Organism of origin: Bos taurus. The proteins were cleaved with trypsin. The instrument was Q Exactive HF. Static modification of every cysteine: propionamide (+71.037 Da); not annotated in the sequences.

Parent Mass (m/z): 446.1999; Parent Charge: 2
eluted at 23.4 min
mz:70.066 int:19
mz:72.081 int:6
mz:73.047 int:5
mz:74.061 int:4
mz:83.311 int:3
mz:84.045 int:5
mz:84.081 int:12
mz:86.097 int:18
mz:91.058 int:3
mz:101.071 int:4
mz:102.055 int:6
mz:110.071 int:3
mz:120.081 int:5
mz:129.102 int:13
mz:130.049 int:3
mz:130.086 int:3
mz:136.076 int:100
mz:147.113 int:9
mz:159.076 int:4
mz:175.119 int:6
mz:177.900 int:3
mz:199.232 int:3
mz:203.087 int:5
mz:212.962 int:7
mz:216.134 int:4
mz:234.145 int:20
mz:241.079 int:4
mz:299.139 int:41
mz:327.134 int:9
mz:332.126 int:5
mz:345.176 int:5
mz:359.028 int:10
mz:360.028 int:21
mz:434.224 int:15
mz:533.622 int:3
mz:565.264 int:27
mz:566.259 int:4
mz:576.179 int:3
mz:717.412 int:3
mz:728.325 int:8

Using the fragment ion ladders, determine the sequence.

Converting the precursor at m/z 446.1999 (2+) to neutral mass gives 890.385 Da.

y series from the C-terminal end, starting value H2O + H+ (19.018):
y1 147.113: +128.095 = K
y2 234.145: +87.032 = S
y4 434.224: +200.079 = possibly A + E
y5 565.264: +131.040 = M
y6 728.325: +163.061 = Y
Last y ion to MH+: 163.07 = Y

The steps fix YYM[200.079 Da]SK, where a mass stands for residues that they leave open.

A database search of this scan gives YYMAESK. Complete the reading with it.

AE weighs 200.080, for the gap of 200.079.
The whole peptide comes to 890.384 Da, against 890.385 measured.

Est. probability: 0.99
What each peak is: {"imm(E-H2O)": 84.045, "imm(K-NH3)": 84.081, "imm(E)": 102.055, "y1-H2O": 129.102, "y1-NH3": 130.086, "imm(Y)": 136.076, "y1": 147.113, "int MA": 203.087, "y2-H2O": 216.134, "y2": 234.145, "a2": 299.139, "b2": 327.134, "int MAE": 332.126, "y3-H2O": 345.176, "y4": 434.224, "y5": 565.264, "y6": 728.325}